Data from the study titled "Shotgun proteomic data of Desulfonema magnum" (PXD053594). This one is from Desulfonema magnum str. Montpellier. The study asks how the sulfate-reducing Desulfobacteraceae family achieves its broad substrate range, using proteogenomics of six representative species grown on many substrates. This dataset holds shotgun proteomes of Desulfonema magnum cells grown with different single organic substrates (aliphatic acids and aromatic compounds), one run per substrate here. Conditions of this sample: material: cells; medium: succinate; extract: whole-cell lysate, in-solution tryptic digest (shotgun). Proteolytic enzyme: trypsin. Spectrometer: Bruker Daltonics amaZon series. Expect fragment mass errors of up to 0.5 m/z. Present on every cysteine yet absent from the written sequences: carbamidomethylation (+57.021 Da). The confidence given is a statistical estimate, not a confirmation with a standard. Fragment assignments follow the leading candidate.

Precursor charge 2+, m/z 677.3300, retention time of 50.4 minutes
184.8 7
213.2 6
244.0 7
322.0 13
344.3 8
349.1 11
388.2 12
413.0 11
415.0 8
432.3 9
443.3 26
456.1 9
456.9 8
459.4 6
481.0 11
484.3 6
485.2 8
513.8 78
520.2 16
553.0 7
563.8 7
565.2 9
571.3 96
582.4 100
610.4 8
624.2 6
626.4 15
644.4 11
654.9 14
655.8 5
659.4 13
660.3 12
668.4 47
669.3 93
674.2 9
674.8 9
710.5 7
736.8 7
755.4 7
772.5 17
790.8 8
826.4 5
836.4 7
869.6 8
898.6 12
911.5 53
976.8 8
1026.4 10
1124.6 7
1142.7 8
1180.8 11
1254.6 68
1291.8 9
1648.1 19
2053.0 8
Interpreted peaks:
y3: 485.2
y4: 582.4
y5: 710.5
y6²⁺: 413.0
y7: 911.5
y8: 1026.4
y8²⁺: 513.8
y9²⁺: 571.3
y10: 1254.6
b2: 213.2
b4: 443.3
b6: 644.4
b7: 772.5
b8: 869.6
y9-NH3: 1124.6
b6-H2O: 626.4
b7-NH3: 755.4
p-H2O²⁺: 668.4
Plausible peptides:
1) VIDDSNKPFYR, probability 50%
2) VLDDSNKPFYR, probability 50%
Neutral mass: 1352.645 Da